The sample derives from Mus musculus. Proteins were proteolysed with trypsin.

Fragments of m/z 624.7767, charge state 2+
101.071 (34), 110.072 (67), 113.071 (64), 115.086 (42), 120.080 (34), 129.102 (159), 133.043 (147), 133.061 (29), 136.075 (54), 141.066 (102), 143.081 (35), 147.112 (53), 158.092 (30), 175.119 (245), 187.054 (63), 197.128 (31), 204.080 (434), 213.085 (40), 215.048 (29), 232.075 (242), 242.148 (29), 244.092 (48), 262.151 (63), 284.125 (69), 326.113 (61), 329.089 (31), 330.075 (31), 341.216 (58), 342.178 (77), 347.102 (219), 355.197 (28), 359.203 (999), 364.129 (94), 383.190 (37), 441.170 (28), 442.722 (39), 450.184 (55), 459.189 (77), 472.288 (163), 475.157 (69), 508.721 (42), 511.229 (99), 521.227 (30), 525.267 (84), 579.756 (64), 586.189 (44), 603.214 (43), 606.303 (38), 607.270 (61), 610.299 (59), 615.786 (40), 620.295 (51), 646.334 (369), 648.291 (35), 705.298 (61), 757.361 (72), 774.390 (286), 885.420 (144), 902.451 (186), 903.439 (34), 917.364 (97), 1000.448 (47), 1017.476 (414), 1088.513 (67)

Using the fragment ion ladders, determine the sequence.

The 2+ precursor ion, m/z 624.7767, has neutral mass 1247.539 Da.

Start at 19.018 (water plus a proton) and follow the y series from the C-terminus:
y1 175.119: +156.101 = R
y2 262.151: +87.032 = S
y3 359.203: +97.052 = P
y4 472.288: +113.085 = L/I
y 646.334: +174.046 = perhaps S + S
y 774.390: +128.056 = Q
y 902.451: +128.061 = Q
y 1017.476: +115.025 = D
y 1088.513: +71.037 = A
How far from the last y ion to MH+? 160.03 = C(+57.02)

Starting from a proton (1.007), the b series reads from the N-terminus:
b2 232.075: +231.068 = a gap that fits A + C(+57.02) (order open)
b3 347.102: +115.027 = D
b4 475.157: +128.055 = Q
b5 603.214: +128.057 = Q

So far the sequence reads C(cam)ADQQ<174.046>LPSR, with masses in place of the unread parts. Leu and Ile weigh the same, so both are written L.

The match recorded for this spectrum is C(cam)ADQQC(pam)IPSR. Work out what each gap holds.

174.046 = C(pam) (calculated 174.046)
The peptide's calculated mass is 1247.539 Da.

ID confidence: 90%
Interpreted peaks: 101.071 (imm. Q), 133.043 (a1), 158.092 (y1-NH3), 175.119 (y1), 204.080 (a2), 232.075 (b2), 244.092 (DQ internal), 262.151 (y2), 329.089 (b3-H2O), 342.178 (y3-NH3), 347.102 (b3), 359.203 (y3), 442.722 (y7-H2O++), 472.288 (y4), 475.157 (b4), 586.189 (b5-NH3), 603.214 (b5), 646.334 (y5), 757.361 (y6-NH3), 774.390 (y6), 885.420 (y7-NH3), 902.451 (y7), 1000.448 (y8-NH3), 1017.476 (y8), 1088.513 (y9)